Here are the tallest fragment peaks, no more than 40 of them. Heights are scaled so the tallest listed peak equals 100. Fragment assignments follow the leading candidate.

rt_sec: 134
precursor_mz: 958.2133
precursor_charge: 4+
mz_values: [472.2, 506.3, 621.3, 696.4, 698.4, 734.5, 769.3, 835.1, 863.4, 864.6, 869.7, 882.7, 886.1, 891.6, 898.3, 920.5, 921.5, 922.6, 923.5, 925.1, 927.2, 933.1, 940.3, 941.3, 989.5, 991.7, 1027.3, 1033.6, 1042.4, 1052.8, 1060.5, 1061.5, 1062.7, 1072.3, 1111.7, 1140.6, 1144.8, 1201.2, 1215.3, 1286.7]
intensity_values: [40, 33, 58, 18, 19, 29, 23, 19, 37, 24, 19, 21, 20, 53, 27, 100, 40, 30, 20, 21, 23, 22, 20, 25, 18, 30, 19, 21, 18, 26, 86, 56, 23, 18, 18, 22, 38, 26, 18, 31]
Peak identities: y4+ (506.3), y5+ +D (621.3), y6+ +L (734.5), y7+ +E (863.4), y8+ +G (920.5), y9+ +L (1033.6), y17++ (925.1), y18++ +E (989.5), b12+ (1286.7), b17++ (891.6), b18++ +A (927.2), b19++ +E (991.7), b20++ +A (1027.3), y23-H2O++ (1215.3), b10-H2O+ (1042.4), b10+ or y20++ (1060.5), y7+ iso1 (864.6), y8+ iso1 (921.5)
Peptide call: DKDSIDADSLPEPDVLAAEAM[Oxidation]GELVQALGELDALM[Oxidation]R
Certainty: 90%
Elemental formula: C161H265N41O62S2
Calculated monoisotopic mass: 3828.8285 Da
Error: -1.2 ppm
Cleavages seen: 11 of 35
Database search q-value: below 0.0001
Residues whose order the peaks leave open: D1-E12, P13-A17, M21-A27, A33-R36

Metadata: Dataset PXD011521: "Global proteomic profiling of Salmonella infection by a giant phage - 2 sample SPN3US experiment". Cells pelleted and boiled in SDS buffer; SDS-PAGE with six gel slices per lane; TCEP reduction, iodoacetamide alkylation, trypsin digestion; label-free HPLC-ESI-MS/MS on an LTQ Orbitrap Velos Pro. Peptides were produced with trypsin as the protease. MS instrument: LTQ Orbitrap Velos. Fragment m/z values are accurate only to about 0.5.